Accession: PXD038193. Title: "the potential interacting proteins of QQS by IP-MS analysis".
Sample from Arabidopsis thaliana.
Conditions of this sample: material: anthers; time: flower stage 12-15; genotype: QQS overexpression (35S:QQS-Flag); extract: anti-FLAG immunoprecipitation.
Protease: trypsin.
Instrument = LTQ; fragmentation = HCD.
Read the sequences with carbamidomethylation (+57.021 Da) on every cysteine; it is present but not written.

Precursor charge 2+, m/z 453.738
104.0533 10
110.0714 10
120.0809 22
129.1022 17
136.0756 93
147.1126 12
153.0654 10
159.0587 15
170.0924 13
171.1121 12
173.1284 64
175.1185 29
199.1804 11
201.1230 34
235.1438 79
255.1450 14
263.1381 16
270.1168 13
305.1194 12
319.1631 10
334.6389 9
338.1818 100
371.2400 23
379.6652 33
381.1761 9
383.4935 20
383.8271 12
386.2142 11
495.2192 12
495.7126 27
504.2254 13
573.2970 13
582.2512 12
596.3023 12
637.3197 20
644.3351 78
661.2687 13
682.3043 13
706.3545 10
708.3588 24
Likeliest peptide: YVASDVPR
ID confidence: fairly high, 95%
Modified residues: none
Molecular formula: C40H63N11O13
Intensity explained: 36%
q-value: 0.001
Precursor neutral mass: 905.461 Da
Fragment ions: imm. Y (136.0756); a(2) (235.1438); y(6) (644.3351); y(1) (175.1185); y(3) (371.2400); b(2) (263.1381); y(2)-17 (255.1450); y(5) (573.2970)